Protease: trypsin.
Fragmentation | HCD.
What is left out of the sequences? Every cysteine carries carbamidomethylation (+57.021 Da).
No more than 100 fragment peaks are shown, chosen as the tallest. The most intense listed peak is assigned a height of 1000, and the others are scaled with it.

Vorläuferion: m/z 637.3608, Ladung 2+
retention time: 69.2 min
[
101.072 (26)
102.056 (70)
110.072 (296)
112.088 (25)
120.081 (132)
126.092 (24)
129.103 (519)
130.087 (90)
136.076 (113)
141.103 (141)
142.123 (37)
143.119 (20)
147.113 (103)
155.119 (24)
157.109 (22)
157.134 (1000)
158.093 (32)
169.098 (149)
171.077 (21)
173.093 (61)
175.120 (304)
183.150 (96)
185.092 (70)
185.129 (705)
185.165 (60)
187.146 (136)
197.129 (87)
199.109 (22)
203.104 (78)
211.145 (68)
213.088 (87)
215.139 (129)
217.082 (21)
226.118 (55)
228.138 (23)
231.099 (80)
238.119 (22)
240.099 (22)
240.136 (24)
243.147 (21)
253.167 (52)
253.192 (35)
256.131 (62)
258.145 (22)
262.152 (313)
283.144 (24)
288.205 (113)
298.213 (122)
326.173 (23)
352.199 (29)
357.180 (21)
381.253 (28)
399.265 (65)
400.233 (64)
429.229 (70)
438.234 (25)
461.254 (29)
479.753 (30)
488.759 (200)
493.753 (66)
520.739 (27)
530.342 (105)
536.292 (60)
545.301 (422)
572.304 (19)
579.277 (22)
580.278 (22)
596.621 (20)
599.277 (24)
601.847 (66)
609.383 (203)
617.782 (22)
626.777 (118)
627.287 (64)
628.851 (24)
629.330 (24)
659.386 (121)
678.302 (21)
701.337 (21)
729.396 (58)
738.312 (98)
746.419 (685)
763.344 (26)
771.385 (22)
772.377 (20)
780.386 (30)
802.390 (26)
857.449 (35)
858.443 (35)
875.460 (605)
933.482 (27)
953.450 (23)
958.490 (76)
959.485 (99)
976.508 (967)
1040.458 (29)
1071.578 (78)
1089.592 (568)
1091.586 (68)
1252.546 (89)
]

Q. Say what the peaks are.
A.
- 175.120: y1
- 288.205: y2
- 530.342: y4
- 659.386: y5
- 746.419: y6
- 875.460: y7
- 438.234: y7++
- 976.508: y8
- 488.759: y8++
- 1089.592: y9
- 545.301: y9++
- 601.847: y10++
- 185.129: b2
- 298.213: b3
- 399.265: b4
- 157.109: y1-H2O
- 158.093: y1-NH3
- 729.396: y6-NH3
- 857.449: y7-H2O
- 858.443: y7-NH3
- 429.229: y7-H2O++
- 958.490: y8-H2O
- 959.485: y8-NH3
- 479.753: y8-H2O++
- 1071.578: y9-H2O
- 536.292: y9-H2O++
- 381.253: b4-H2O
- 157.134: a2
- 628.851: prec-NH3++
- 187.146: internal-LT-CO
- 197.129: internal-LT-H2O
- 203.104: internal-TE-CO
- 213.088: internal-TE-H2O
- 215.139: internal-LT
- 217.082: internal-ES
- 231.099: internal-TE
- 243.147: internal-NK
- 102.056: Imm-E
- 112.088: Imm-R-NH3

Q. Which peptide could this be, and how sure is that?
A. AILTESENKLR, almost certain, 99%

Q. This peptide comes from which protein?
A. Golgin subfamily A member 4 (GOLGA4, Q13439), residues 546 to 556.

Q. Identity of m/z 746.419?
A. At m/z 746.419: y6, corresponding to the last 6 residues (SENKLR), charge 1+.